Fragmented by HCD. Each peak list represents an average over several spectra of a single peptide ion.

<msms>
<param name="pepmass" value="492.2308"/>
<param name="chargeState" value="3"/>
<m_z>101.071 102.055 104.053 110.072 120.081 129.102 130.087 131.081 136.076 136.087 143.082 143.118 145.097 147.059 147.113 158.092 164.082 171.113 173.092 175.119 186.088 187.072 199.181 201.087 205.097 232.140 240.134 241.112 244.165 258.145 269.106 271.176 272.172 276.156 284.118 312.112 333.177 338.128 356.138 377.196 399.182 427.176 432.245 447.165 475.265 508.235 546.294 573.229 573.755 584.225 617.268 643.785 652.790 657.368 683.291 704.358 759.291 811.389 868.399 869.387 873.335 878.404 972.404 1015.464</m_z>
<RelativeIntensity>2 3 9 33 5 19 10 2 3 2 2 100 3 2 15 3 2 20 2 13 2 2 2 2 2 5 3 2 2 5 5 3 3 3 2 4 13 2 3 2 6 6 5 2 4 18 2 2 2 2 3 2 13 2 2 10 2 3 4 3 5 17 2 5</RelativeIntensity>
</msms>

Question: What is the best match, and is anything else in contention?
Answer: GIASMHC(+71.04)SANVGEK [firm]

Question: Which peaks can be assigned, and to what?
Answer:
147.113,y1
276.156,y2
333.177,y3
432.245,y4
546.294,y5
704.358,y7
878.404,y8
1015.464,y9
508.235,y9²⁺
573.755,y10²⁺
617.268,y11²⁺
652.790,y12²⁺
171.113,b2
129.102,y1-H2O
130.087,y1-NH3
258.145,y2-H2O
643.785,y12-H2O²⁺
143.118,a2
158.092,int. AN-CO
186.088,int. AN
187.072,int. GE
241.112,int. MH-CO
269.106,int. MH
284.118,int. HC(+71.04)-CO
312.112,int. HC(+71.04)
338.128,int. SMH-H2O
356.138,int. SMH
427.176,int. ASMH
447.165,int. C(+71.04)SAN
102.055,imm E
104.053,imm M
110.072,imm H

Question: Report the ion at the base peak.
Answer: That peak, m/z 143.118, is a2: the first 2 residues (GI), charge 1+, minus CO.

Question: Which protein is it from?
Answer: Phosphoenolpyruvate carboxykinase (ATP) (pckA, P22259), residues 227 to 240.

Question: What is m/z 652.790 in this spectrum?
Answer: Peak m/z 652.790 -> y12²⁺: the last 12 residues (ASMHCSANVGEK), charge 2+.